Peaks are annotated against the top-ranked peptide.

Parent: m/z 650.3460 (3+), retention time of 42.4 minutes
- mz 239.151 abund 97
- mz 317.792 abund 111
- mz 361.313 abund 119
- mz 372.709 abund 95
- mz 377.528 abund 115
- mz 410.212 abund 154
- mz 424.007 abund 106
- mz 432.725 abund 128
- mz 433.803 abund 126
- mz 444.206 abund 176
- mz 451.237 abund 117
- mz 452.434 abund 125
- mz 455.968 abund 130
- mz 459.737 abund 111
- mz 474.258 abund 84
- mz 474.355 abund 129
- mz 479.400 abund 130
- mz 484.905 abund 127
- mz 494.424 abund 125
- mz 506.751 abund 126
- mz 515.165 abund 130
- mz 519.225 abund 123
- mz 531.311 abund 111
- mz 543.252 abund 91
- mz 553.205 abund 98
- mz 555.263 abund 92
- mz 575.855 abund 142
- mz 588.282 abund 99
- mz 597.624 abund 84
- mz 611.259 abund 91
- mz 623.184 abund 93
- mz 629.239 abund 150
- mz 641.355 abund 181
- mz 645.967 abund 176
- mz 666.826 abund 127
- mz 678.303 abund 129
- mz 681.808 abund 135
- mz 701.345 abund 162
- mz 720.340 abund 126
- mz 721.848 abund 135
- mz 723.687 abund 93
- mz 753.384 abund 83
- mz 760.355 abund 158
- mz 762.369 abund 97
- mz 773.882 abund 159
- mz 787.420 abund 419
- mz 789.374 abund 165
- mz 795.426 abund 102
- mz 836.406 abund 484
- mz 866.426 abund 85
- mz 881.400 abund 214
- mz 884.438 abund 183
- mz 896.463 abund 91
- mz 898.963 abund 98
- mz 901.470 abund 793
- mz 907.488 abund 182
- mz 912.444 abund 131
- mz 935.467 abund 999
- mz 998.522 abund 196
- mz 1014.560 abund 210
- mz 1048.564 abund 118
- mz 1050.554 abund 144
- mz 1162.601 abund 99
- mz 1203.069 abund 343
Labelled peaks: b8 = 935.467 | y8 = 901.470 | y7 = 787.420 | y9 = 1014.560 | y8-NH3 = 884.438 | y6-H2O = 641.355 | b12-NH3++ = 701.345 | b7++ = 432.725 | b9 = 1048.564 | y8++ = 451.237 | b8-NH3++ = 459.737 | y5 = 531.311 | b10 = 1162.601 | b2-NH3 = 239.151 | b4 = 474.258
Matches:
1) VRM(ox)AINYAINQQGIVDK | 90%
Calculated mass: 1948.0200 Da | Precursor error: -2.0 ppm | Explained intensity: 36%

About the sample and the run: Digestion: trypsin. The data come from timsTOF Pro.